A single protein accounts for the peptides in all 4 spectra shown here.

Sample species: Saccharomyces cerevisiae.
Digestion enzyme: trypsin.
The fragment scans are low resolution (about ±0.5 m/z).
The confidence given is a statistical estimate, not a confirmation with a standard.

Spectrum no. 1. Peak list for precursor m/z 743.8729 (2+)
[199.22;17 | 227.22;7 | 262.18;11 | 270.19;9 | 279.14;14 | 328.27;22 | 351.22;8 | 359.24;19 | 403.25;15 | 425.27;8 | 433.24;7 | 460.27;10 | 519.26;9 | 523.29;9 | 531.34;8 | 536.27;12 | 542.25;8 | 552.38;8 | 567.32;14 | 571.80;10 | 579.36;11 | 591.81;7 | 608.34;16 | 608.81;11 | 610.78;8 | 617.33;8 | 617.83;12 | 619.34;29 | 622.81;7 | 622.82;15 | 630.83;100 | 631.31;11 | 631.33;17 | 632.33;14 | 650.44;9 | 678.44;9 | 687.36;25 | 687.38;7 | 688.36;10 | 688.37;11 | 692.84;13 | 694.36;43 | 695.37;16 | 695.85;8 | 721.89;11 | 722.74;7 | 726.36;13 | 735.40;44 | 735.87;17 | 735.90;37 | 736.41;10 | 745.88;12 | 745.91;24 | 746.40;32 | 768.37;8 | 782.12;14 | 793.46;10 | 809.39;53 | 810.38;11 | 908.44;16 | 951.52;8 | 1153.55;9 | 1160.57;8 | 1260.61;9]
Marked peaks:
403.25: y3 +NNR
460.27: y4 +G
694.36: y6 +SF
809.39: y7 +D
908.44: y8 +V
523.29: y9++ +H
1260.61: y11 +TN
630.83: y11++
687.36: y12++ +I
227.22: b2 +II
328.27: b3 +T
579.36: b5 +NH
678.44: b6 +V
793.46: b7 +D
425.27: b4-NH3
199.22: a2
650.44: a6
695.37: y6 iso1
810.38: y7 iso1
Interpretation: IITNHVDSFGNNR, probability 99%

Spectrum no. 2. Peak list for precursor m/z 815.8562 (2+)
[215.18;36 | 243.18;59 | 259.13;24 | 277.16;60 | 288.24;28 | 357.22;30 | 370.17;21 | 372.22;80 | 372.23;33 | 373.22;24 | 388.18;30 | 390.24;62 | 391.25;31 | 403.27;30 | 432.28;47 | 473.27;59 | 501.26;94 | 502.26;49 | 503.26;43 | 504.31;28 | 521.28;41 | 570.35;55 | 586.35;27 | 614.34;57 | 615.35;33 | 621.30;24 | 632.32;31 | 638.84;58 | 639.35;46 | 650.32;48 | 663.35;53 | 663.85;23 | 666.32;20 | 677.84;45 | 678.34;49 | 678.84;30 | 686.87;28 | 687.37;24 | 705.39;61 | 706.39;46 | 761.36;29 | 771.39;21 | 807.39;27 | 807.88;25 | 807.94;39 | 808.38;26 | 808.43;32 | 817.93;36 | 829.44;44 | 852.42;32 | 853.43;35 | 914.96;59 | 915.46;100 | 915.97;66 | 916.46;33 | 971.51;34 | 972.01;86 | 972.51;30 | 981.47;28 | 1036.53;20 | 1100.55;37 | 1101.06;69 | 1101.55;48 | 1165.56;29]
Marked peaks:
288.24: y2 +LR
403.27: y3 +D
705.39: y6 +NST
852.42: y7 +M(+15.99)
981.47: y8 +E
621.30: y10++ +ME
677.84: y11++ +L
277.16: b2 +EF
390.24: b3 +L
521.28: b4 +M
650.32: b5 +E
687.37: y6-H2O
259.13: b2-H2O
372.22: b3-H2O
632.32: b5-H2O
761.36: b6-H2O
Interpretation: EFLMEEM(+15.99)NSTDLR, probability 99%

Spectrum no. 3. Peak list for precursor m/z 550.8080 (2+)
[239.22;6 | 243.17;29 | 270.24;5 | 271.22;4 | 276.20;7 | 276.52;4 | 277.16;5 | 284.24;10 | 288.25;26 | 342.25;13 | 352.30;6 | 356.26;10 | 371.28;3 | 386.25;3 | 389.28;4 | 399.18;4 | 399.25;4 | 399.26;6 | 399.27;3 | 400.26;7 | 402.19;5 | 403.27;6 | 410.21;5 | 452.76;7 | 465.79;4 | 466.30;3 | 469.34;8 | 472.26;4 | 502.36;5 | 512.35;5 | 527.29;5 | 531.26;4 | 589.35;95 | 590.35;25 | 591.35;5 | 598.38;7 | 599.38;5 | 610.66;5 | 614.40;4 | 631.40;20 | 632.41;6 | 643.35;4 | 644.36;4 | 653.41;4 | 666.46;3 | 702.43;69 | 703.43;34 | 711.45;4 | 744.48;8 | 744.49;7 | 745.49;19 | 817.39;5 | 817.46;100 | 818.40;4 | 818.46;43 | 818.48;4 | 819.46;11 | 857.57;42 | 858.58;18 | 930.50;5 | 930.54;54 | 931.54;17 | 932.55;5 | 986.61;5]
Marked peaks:
288.25: y2 +IR
403.27: y3 +D
589.35: y4 +W
702.43: y5 +I
817.46: y6 +D
930.54: y7 +I
465.79: y7++
284.24: b3 +GII
399.26: b4 +D
512.35: b5 +I
270.24: y2-H2O
386.25: y3-NH3
371.28: a4
590.35: y4 iso1
703.43: y5 iso1
818.40: y6 iso1
931.54: y7 iso1
Interpretation: GIIDIWDIR, probability 99%

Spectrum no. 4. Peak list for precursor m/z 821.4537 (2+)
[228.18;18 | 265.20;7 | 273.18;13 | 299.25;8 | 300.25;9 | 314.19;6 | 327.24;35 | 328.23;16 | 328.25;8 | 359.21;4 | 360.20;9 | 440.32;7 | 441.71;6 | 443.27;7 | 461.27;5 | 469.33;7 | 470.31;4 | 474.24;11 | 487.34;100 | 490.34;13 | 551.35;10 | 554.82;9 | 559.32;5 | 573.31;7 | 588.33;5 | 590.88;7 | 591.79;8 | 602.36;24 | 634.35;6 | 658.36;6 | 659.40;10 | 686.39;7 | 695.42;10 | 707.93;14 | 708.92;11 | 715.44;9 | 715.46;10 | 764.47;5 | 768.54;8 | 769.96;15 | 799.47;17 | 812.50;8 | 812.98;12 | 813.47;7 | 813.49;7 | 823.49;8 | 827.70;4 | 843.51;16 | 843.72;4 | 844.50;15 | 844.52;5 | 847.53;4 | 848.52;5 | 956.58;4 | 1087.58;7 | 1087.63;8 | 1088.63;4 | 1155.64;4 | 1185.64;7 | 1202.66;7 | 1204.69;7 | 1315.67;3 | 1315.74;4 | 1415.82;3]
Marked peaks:
487.34: y4
602.36: y5 +D
715.46: y6 +L
843.51: y7 +Q
956.58: y8 +I
1087.63: y9 +M
1202.66: y10 +D
1315.74: y11 +L
707.93: y12++ +V
764.47: y13++ +L
228.18: b2 +NL
327.24: b3 +V
440.32: b4 +L
686.39: b6 +DM
799.47: b7 +I
1155.64: b10 +QLD
469.33: y4-H2O
1185.64: y10-NH3
299.25: a3
812.50: p-H2O++
1088.63: y9 iso1
Interpretation: NLVLDMIQLDPSKR, probability 99%

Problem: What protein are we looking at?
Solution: Serine/threonine-protein kinase VPS15 (VPS15, P22219).

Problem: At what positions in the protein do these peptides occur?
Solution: EFLMEEMNSTDLR (259-271), NLVLDMIQLDPSKR (272-285), IITNHVDSFGNNR (789-801), GIIDIWDIR (1253-1261).

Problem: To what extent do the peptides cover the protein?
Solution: 49 out of 1454 residues (3%).